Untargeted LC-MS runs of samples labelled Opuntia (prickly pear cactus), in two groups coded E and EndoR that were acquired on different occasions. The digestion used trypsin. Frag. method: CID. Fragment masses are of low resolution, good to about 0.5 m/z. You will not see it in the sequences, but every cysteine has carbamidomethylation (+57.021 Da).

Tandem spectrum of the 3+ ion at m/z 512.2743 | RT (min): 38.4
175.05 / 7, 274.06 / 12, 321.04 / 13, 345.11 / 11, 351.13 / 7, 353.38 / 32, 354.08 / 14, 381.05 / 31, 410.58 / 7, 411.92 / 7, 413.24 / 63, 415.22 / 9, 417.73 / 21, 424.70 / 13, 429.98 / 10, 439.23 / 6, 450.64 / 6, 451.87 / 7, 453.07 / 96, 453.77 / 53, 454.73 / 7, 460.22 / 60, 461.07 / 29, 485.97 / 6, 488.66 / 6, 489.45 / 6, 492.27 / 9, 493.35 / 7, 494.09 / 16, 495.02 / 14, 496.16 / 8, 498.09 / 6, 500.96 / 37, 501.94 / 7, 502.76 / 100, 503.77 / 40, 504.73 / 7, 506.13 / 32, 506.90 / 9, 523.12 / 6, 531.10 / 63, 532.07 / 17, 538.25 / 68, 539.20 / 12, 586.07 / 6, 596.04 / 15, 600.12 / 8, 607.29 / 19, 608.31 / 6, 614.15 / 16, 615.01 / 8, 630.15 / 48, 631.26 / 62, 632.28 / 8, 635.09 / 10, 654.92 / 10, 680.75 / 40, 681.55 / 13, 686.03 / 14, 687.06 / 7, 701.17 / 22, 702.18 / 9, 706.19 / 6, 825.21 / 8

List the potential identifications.
HQNIAAAQAVADAVR, probability 0.99

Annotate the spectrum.
175.05 y1 | 274.06 y2 | 345.11 y3 | 460.22 y4 | 531.10 y5 | 630.15 y6 | 701.17 y7 | 351.13 y7(2+) | 415.22 y8(2+) | 450.64 y9(2+) | 706.19 b7 | 353.38 b7(2+) | 417.73 b8(2+) | 453.07 b9(2+) | 502.76 b10(2+) | 538.25 b11(2+) | 596.04 b12(2+) | 631.26 b13(2+) | 680.75 b14(2+) | 635.09 b6 or y13(2+) | 506.13 parent-H2O(3+) | 532.07 y5 isotope | 702.18 y7 isotope